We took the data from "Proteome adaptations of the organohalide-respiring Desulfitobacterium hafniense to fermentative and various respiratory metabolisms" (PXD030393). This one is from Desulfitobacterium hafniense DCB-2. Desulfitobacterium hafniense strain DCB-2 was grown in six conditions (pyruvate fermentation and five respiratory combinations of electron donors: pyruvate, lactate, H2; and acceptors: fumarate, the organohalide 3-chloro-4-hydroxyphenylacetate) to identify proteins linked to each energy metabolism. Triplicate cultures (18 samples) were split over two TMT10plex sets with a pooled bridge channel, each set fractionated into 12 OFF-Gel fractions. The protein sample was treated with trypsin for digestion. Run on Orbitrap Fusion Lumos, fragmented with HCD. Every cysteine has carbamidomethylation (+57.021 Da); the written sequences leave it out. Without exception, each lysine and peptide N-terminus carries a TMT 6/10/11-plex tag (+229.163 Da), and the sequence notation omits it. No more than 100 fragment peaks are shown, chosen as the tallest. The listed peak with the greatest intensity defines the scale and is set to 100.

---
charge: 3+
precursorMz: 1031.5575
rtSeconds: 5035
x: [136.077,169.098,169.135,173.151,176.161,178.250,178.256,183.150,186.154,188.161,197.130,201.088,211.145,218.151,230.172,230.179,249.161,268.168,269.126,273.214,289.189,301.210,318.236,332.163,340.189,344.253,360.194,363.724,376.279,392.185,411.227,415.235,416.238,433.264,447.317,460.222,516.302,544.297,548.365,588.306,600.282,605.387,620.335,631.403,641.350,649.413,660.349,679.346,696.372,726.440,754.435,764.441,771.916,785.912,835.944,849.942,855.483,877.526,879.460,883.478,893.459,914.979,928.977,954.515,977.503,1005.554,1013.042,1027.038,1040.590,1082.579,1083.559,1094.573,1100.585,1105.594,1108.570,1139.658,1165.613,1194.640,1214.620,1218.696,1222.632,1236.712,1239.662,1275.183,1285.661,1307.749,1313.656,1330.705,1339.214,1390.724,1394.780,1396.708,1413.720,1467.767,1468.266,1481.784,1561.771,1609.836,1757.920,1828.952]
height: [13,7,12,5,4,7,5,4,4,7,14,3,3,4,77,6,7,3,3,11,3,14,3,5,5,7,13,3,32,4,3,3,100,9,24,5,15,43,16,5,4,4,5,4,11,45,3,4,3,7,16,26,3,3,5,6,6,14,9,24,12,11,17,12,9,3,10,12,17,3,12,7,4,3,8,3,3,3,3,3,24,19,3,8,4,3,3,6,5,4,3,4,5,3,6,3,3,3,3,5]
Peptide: ADQPIEAERPAYQSAPVYIDTTAK
Assignment confidence: 99%
Calculated monoisotopic mass: 3091.6232 Da
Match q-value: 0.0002
Residues the ladder does not order: P10-Y12
Peak annotations: 136.077 is Imm-Y, 169.098 is int. PA, 169.135 is int. PV-CO, 183.150 is int. PI-CO, 197.130 is int. PV, 201.088 is int. EA, 211.145 is int. PI, 230.172 is cleaved tag, 268.168 is int. APV, 273.214 is a1, 301.210 is b1, 332.163 is int. PAY, 340.189 is int. PIE, 360.194 is int. PVY, 376.279 is y1, 392.185 is int. YID, 411.227 is int. PIEA, 416.238 is b2, 447.317 is y2, 460.222 is int. PAYQ, 516.302 is a3, 544.297 is b3, 548.365 is y3, 588.306 is int. PVYID, 620.335 is b9++, 631.403 is y4-H2O, 641.350 is b4, 649.413 is y4, 660.349 is b10-NH3++, 696.372 is int. PIEAER, 726.440 is a5, 754.435 is b5, 764.441 is y5, 785.912 is b12++, 849.942 is b13++, 855.483 is a6, 877.526 is y6, 883.478 is b6, 893.459 is b14++, 928.977 is b15++, 954.515 is b7, 977.503 is b16++, 1005.554 is y16++, 1027.038 is b17++, 1040.590 is y7, 1083.559 is b8, 1105.594 is y18++, 1108.570 is b18++, 1139.658 is y8, 1218.696 is y9-H2O, 1222.632 is b20++, 1236.712 is y9, 1239.662 is b9, 1275.183 is y21++, 1307.749 is y10, 1330.705 is y22-NH3++, 1339.214 is y22++, 1390.724 is b11-NH3, 1394.780 is y11